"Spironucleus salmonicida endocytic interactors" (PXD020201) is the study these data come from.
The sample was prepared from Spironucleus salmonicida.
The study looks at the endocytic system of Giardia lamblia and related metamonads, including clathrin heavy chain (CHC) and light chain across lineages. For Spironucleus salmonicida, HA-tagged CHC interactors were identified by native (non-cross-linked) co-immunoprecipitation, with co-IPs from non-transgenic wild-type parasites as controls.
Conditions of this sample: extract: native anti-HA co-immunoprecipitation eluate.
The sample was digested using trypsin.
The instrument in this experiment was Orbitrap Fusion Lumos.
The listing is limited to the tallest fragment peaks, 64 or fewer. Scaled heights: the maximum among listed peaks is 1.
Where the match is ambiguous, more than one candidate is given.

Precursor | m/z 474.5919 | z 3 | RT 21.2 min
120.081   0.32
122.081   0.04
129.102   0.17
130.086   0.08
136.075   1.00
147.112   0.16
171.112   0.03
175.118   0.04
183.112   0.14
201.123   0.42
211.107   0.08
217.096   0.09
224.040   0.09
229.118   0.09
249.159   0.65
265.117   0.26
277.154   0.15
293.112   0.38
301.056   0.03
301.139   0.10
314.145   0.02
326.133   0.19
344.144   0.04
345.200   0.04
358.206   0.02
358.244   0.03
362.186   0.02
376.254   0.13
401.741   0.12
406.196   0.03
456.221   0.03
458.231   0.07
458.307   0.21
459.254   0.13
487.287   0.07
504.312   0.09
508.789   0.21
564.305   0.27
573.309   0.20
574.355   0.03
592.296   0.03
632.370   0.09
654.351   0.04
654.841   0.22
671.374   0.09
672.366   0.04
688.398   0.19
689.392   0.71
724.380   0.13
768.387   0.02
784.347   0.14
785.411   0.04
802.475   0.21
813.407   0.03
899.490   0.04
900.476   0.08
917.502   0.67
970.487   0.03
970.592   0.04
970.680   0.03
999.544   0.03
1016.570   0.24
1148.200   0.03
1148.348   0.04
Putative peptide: LYEVDLGQQTKK
Probability: 99%
Other possibilities: none in contention
Modifications: none; Molecular formula: C63H104N16O21; Monoisotopic mass: 1420.7562 Da; Precursor mass error: -1.6 ppm; Explained intensity: 78%; Bonds covered: 10 of 11; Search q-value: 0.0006; Source protein: Uncharacterized protein (SS50377_10269, V6M7D1); Residues: 10-21; Measured neutral mass: 1420.754 Da; Stretches of unproven order: T10-K11
Peak annotations: 147.112 = y1 | 376.254 = y3 | 504.312 = y4 | 632.370 = y5 | 689.392 = y6 | 345.200 = y6++ | 802.475 = y7 | 401.741 = y7++ | 917.502 = y8 | 459.254 = y8++ | 1016.570 = y9 | 508.789 = y9++ | 573.309 = y10++ | 654.841 = y11++ | 277.154 = b2 | 406.196 = b3 | 129.102 = y1-H2O | 130.086 = y1-NH3 | 358.244 = y3-H2O | 487.287 = y4-NH3 | 672.366 = y6-NH3 | 899.490 = y8-H2O | 900.476 = y8-NH3 | 999.544 = y9-NH3 | 564.305 = y10-H2O++ | 249.159 = a2 | 171.112 = internal LG | 201.123 = internal EV-CO | 211.107 = internal EV-H2O | 229.118 = internal EV | 265.117 = internal YE-CO | 293.112 = internal YE | 314.145 = internal GQQ | 326.133 = internal EVD-H2O | 344.144 = internal EVD | 358.206 = internal QTK | 136.075 = imm. Y